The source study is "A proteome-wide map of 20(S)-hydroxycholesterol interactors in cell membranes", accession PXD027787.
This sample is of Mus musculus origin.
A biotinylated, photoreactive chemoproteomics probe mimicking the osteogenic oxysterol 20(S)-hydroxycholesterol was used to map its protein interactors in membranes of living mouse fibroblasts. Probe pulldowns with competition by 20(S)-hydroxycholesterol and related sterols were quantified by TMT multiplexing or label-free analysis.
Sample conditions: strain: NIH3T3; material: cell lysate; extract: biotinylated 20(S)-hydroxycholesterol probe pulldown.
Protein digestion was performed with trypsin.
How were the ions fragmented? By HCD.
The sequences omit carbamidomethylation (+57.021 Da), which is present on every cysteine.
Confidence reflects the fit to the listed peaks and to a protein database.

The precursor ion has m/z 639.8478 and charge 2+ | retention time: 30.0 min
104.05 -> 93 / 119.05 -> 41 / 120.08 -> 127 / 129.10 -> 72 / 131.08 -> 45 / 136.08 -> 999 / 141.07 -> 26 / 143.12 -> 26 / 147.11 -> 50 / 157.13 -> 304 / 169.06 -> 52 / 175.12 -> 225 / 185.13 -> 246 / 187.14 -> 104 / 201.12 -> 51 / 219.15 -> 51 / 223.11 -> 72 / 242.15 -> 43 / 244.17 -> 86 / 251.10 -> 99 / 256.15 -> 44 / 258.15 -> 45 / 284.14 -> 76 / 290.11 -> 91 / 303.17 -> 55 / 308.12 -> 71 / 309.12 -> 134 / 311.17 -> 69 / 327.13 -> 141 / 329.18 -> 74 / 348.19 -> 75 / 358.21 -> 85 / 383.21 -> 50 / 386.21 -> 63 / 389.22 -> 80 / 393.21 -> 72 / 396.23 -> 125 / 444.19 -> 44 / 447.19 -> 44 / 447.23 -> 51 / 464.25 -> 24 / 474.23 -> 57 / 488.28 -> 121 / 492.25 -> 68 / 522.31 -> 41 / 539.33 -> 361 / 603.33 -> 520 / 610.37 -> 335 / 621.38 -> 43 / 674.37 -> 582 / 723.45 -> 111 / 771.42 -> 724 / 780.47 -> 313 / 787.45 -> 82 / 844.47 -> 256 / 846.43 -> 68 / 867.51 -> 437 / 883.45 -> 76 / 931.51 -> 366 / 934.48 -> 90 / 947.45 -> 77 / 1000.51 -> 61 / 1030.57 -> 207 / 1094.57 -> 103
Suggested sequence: ALYSGIAPAM[Oxidation]LR (prob. 99%)
Modified residues: oxidation on M10; Neutral mass: 1277.681 Da; Residues the ladder does not order: A1-L2, S4-G5, P8-L11
Ions assigned:
175.12  y1
603.33  y5
674.37  y6
787.45  y7
931.51  y9
1094.57  y10
185.13  b2
348.19  b3
492.25  b5
539.33  y5-CH4SO
610.37  y6-CH4SO
723.45  y7-CH4SO
780.47  y8-CH4SO
867.51  y9-CH4SO
1030.57  y10-CH4SO
474.23  b5-H2O
157.13  a2
464.25  a5
223.11  int. YS-CO
242.15  int. GIA
251.10  int. YS
258.15  int. SGI
290.11  int. YSG-H2O
308.12  int. YSG
329.18  int. SGIA
104.05  Imm-M
136.08  Imm-Y